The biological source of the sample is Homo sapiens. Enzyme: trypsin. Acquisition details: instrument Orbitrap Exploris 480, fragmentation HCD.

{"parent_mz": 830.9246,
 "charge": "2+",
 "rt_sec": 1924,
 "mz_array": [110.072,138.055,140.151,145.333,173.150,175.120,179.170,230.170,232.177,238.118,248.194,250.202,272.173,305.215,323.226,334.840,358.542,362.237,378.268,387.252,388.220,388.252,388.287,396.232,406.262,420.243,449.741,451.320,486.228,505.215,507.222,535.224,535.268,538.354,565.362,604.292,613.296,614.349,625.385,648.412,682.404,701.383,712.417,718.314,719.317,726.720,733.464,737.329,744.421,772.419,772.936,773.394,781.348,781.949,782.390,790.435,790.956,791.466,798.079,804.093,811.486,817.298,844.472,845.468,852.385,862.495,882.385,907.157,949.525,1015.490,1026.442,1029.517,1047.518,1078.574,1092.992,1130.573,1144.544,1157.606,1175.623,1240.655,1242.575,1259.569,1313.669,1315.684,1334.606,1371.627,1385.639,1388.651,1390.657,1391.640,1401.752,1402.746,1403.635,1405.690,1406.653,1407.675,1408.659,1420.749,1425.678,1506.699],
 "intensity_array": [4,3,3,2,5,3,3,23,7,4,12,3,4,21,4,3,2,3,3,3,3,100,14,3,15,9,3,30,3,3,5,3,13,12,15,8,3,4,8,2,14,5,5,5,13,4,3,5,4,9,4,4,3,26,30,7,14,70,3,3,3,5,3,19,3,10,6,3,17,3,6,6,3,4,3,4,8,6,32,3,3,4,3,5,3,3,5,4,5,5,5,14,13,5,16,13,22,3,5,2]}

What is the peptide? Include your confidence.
{"(tmtpro)-T(ph)PESAPENK(tmtpro)": "confident"}

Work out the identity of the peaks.
y1 (451.320); y2 (565.362); y4^2+ (396.232); y5 (862.495); y6 (949.525); y7 (1078.574); y8 (1175.623); b1 (486.228); y5-NH3 (845.468); y8-H2O (1157.606); b3-H3PO4 (614.349); b4-H3PO4 (701.383); b4-H2O (781.348); b5-H3PO4 (772.419); b5-H2O (852.385); tag ion (305.215)

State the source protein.
Msx2-interacting protein (SPEN, Q96T58), residues 1619 to 1627.

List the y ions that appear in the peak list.
y1, y2, y4, y5, y6, y7 and y8.